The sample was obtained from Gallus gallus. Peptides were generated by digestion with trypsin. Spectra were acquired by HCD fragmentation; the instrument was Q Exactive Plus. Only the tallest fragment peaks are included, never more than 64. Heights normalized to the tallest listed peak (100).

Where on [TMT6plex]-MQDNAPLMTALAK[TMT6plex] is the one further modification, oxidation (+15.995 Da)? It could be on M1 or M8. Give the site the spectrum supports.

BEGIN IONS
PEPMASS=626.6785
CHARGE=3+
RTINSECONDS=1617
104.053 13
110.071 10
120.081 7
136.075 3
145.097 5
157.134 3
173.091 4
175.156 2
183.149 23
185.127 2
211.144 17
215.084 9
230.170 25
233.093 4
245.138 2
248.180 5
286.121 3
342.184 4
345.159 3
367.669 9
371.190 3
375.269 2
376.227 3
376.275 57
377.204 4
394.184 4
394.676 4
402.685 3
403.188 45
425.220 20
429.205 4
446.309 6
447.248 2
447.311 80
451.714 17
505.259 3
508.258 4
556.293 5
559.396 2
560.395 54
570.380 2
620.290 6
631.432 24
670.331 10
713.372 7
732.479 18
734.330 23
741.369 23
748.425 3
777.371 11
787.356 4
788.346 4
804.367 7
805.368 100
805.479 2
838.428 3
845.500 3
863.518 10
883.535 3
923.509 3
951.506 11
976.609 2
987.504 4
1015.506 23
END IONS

b_4 at 734.330, b_5 at 805.368 and b_7 at 1015.506 will fit M1 but will not fit M8. [TMT6plex]-M[Oxidation]QDNAPLMTALAK[TMT6plex], modified at M1.

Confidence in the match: 99%
Fragment annotation:
- y_1 +K[TMT6plex], 376.275
- y_2 +A, 447.311
- y_3 +L, 560.395
- y_4 +A, 631.432
- y_5 +T, 732.479
- y_6 +M, 863.518
- y_7 +L, 976.609
- b_1 +[TMT6plex]-M[Oxidation], 377.204
- b_2 +Q, 505.259
- b_3 +D, 620.290
- b_4 +N, 734.330
- b_5 +A, 805.368
- b_7 +PL, 1015.506
- b_3-CH4SO, 556.293
- b_4-CH4SO, 670.331
- b_5-CH4SO, 741.369
- b_5-H2O, 787.356
- b_5-NH3, 788.346
- b_6-CH4SO, 838.428
- b_7-CH4SO, 951.506
- a_5, 777.371
- a_7, 987.504
- TA-CO internal, 145.097
- AL-CO internal, 157.134
- TA internal, 173.091
- PL-CO internal, 183.149
- AL internal, 185.127
- PL internal, 211.144
- MT-H2O internal, 215.084
- MT internal, 233.093
- PLM internal, 342.184
- imm. M, 104.053
- intact tag, 230.170